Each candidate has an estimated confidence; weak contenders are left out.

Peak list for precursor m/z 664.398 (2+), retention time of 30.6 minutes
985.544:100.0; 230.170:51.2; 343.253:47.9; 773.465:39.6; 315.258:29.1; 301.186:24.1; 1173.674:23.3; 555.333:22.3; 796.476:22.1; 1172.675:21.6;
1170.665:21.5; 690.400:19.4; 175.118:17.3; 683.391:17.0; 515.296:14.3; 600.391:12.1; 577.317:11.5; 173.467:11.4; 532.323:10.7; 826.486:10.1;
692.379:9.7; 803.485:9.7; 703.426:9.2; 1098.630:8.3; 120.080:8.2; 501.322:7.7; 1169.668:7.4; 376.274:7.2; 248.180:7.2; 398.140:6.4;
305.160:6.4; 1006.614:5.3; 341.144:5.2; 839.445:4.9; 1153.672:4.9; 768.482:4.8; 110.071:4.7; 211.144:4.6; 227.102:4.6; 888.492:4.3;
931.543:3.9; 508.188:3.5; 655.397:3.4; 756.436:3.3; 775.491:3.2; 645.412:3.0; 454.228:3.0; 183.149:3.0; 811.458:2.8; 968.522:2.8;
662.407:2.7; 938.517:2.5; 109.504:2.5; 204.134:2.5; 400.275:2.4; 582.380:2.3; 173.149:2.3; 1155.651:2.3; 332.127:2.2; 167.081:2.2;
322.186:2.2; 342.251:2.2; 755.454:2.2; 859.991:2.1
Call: (+229.16)-LPDQIPLFR
Confidence in the match: high, 99%
Formula: C60[13C]4H103N14[15N]O15
Explained intensity: 60%
Bonds covered: 7 of 8
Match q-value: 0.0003
Source protein: Coronin (CTHT_0070970, G0SFI7)
Organism: Chaetomium thermophilum
Precursor neutral mass: 1326.781 Da
Residues whose order the peaks leave open: P6-L7
Annotation: 120.080 -> imm(F); 175.118 -> y1; 183.149 -> int. IP-CO; 211.144 -> int. IP; 230.170 -> cleaved tag; 305.160 -> y2-NH3; 315.258 -> a1; 322.186 -> y2; 341.144 -> int. PDQ; 343.253 -> b1; 454.228 -> int. PDQI; 515.296 -> y4-NH3; 532.323 -> y4; 555.333 -> b3; 645.412 -> y5; 655.397 -> prec-H2O(2+); 683.391 -> b4; 756.436 -> y6-NH3; 768.482 -> a5; 773.465 -> y6; 796.476 -> b5; 888.492 -> y7; 968.522 -> y8-NH3; 985.544 -> y8; 1006.614 -> b7; 1153.672 -> b8

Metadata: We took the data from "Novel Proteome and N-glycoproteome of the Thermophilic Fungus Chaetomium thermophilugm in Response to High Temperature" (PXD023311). The material is from Thermochaetoides thermophila. Conditions of this sample: strain: CGMCC 3.17990; material: mycelium; medium: CCM medium; time: 3 days growth; temperature: 30, 50 and 55 °C mixed in one TMT set; fraction: 4. Protein digestion was performed with trypsin. Fragment spectra were generated by HCD and measured on Q Exactive Plus.